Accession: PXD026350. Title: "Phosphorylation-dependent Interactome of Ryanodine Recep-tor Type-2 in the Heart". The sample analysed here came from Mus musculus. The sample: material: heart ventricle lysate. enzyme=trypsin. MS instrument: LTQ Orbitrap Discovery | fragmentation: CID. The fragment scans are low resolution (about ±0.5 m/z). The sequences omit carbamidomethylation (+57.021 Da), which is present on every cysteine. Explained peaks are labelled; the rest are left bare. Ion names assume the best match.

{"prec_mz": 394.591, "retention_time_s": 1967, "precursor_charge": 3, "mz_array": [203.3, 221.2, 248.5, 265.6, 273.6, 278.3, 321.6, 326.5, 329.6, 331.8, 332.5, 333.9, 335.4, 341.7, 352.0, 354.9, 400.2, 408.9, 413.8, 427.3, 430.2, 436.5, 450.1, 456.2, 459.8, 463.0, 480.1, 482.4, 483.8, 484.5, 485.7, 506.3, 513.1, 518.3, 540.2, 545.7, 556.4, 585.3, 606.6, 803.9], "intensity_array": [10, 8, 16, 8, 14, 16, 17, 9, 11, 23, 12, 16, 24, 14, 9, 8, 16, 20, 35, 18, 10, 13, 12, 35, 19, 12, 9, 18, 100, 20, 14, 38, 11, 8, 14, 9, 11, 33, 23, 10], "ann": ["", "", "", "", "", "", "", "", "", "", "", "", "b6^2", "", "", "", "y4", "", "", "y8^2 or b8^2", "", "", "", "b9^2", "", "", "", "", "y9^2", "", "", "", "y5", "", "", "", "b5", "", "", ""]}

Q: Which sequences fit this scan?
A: SKLRALLAGPR
ID confidence: confident, 99%

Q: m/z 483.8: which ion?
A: The ion at m/z 483.8 is y9^2, corresponding to the last 9 residues (LRALLAGPR), charge 2+.

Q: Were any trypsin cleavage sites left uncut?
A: The chain stayed uncut after K2 and R4, which makes 2.

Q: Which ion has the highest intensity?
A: m/z 483.8 is assigned as y9^2, that is, the last 9 residues (LRALLAGPR), charge 2+.